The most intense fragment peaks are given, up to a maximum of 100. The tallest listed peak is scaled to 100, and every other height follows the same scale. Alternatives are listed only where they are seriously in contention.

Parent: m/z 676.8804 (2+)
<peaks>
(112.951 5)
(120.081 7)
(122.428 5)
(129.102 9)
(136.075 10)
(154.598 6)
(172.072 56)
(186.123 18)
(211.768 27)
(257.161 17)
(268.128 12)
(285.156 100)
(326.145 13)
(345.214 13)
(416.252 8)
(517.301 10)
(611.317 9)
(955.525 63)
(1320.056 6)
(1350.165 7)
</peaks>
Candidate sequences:
  NGLLPNNLTAPTK - secure
Chemical formula: C59H101N17O19 | Calculated monoisotopic mass: 1351.7460 Da | Mass error: +0.2 ppm | Bonds covered: 6 of 12 | Organism: Bacillus subtilis | Order not fixed by the main ion series: N1-G2, P5-L8, P11-K13
Fragment annotation: y1-H2O at 129.102, b2 at 172.072, a3 at 257.161, b3-NH3 at 268.128, b3 at 285.156, PNN internal at 326.145, y3 at 345.214, y4 at 416.252, y5 at 517.301, PNNLTA internal at 611.317, y9 at 955.525

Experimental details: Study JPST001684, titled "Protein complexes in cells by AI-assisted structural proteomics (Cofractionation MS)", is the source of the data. This sample is of Bacillus subtilis subsp. subtilis str. 168 origin. Sample conditions: strain: 168. Digestion enzyme: trypsin. Acquisition instrument: Q Exactive.